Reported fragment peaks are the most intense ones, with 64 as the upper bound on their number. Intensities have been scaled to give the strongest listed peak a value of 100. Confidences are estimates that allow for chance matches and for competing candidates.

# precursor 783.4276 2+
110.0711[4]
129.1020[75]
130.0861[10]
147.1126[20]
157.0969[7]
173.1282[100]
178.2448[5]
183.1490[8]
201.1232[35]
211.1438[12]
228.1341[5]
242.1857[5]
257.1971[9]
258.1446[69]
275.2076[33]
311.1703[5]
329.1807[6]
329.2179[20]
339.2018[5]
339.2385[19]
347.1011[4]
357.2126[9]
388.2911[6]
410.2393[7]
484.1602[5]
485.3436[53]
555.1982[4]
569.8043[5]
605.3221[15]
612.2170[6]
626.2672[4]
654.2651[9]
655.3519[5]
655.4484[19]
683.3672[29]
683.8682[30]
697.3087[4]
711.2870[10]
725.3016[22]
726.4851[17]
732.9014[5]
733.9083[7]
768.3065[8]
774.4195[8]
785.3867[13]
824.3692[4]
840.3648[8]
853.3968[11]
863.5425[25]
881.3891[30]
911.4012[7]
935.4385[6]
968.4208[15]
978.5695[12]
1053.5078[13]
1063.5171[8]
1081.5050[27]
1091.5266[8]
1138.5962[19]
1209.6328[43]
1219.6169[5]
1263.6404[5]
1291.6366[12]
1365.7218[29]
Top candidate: TVGVAC[+57.0215]DHAGLPLKK
How sure: 0.99
Alternatives: nothing close
Chemical formula: C68H116N20O20S
Calculated monoisotopic mass: 1564.8395 Da
Error: +0.7 ppm
Residues whose order the peaks leave open: none
Annotated peaks: 110.07: immonium H, 129.10: y1-H2O, 130.09: y1-NH3, 147.11: y1, 157.10: internal VG, 173.13: a2, 183.15: internal LP-CO, 201.12: b2, 211.14: internal LP, 228.13: internal GVA, 242.19: internal LK, 257.20: y2-H2O, 258.14: b3, 275.21: y2, 329.22: a4, 339.20: b4-H2O, 339.24: internal PLK, 347.10: internal AC[+57.0215]D, 357.21: b4, 388.29: y3, 410.24: b5-H2O, 484.16: internal AC[+57.0215]DH, 485.34: y4, 569.80: y10++, 605.32: y11++, 655.45: y6, 683.37: y13++, 683.87: y13++ M+1, 726.49: y7, 732.90: y14++, 774.42: parent-H2O++, 840.36: b8, 863.54: y8, 911.40: b9, 968.42: b10, 978.57: y9, 1053.51: a11, 1081.51: b11, 1138.60: y10, 1209.63: y11, 1263.64: a13, 1291.64: b13, 1365.72: y13

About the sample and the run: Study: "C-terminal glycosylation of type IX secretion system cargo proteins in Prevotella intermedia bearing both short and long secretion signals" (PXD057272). Material from Prevotella intermedia ATCC 25611 = DSM 20706 was analysed. Experimental condition: strain: ATCC 25611; medium: brain-heart infusion and tryptic soy broth with hemin, vitamin K and cysteine; time: 24 h growth. Protease used: trypsin. Acquired on Orbitrap Fusion Lumos.